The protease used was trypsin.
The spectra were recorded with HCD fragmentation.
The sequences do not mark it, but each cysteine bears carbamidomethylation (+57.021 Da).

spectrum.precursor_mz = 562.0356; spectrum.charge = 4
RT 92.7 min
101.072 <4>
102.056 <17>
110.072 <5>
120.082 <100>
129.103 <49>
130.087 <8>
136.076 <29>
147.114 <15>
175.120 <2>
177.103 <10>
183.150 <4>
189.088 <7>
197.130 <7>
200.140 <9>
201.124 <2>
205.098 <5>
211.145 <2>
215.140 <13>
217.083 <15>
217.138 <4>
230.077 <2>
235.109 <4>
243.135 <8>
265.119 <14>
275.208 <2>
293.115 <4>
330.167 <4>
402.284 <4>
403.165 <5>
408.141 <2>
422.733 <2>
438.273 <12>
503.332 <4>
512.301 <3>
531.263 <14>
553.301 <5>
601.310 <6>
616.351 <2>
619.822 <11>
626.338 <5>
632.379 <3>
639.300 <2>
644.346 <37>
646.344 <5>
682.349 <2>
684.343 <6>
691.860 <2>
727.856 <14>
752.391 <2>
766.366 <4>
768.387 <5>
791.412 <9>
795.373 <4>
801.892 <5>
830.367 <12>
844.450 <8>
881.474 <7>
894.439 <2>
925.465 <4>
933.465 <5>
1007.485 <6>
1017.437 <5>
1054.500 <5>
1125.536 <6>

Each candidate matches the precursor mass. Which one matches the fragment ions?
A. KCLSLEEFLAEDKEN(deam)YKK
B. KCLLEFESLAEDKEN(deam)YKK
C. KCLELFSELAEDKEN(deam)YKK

C: KCLELFSELAEDKEN(deam)YKK. Matched fragment ions of the b and y series: 10 for A, 13 for B and 15 for C.

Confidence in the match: 0.99
Peak assignments:
102.056 E immonium
120.082 F immonium
129.103 y1-H2O
130.087 y1-NH3
136.076 Y immonium
147.114 y1
189.088 internal-SE-CO
215.140 internal-LE-CO
217.083 internal-SE
235.109 internal-FS
243.135 internal-LE
275.208 y2
330.167 internal-SEL
403.165 internal-CLE
408.141 internal-EN(deam)Y
438.273 y3
531.263 b4
553.301 y4
616.351 a5
619.822 y10^2+
626.338 b5-H2O
644.346 b5
682.349 y5
684.343 y11^2+
727.856 y12^2+
791.412 b6
925.465 y7
1007.485 b8
1054.500 y8
1125.536 y9